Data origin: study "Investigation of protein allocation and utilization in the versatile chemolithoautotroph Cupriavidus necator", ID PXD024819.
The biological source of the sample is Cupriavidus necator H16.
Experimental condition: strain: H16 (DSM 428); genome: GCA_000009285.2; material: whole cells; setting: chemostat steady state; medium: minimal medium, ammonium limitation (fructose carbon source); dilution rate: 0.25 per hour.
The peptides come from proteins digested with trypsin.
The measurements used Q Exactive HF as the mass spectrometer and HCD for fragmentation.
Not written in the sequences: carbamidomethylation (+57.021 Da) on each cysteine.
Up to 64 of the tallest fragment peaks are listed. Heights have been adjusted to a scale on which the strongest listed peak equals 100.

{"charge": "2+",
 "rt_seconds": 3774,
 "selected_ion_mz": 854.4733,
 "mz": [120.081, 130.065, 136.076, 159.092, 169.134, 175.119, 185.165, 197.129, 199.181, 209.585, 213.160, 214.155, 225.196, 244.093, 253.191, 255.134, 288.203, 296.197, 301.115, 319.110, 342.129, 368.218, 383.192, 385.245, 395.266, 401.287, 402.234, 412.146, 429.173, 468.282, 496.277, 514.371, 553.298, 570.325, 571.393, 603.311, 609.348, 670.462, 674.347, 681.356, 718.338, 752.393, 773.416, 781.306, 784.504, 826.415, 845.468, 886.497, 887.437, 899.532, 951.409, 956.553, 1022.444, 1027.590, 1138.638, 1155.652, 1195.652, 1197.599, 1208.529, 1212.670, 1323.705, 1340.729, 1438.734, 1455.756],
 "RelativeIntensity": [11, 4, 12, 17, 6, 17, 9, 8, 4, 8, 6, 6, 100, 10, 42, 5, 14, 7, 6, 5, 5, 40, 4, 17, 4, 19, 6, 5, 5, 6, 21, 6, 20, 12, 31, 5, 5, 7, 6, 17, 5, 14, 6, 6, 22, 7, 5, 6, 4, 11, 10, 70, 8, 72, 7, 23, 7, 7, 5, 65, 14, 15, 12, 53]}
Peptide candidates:
  [Delta:H(2)C(2)]-LLDQGQAGDNVGLLLR, probable
Modified residues: an acetaldehyde adduct on the N-terminus | Monoisotopic mass: 1706.9315 Da | Mass error: +0.3 ppm | Intensity explained: 75% | Backbone bonds with an ion: 14 of 15 | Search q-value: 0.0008 | Source protein: Elongation factor Tu (tuf1, Q0K5Z9) | Taxon: Cupriavidus necator | Neutral mass: 1706.932 Da | Residues whose order the peaks leave open: L1-L2
Marked peaks: {"a2": 225.196, "y10": 1027.590, "y9": 956.553, "y12": 1212.670, "y14": 1455.756, "b2": 253.191, "b3": 368.218, "y5": 571.393, "y11": 1155.652, "y7": 784.504, "b4": 496.277, "b5": 553.298, "y3": 401.287, "y1": 175.119, "b6": 681.356, "y13": 1340.729, "y2": 288.203, "y13-NH3": 1323.705, "b7": 752.393, "y14-NH3": 1438.734, "y8": 899.532, "int. DQ": 244.093, "y12-NH3": 1195.652, "y6": 670.462, "int. DQG": 301.115, "a4": 468.282, "y4": 514.371, "precursor-H2O++": 845.468, "int. DQGQ": 429.173}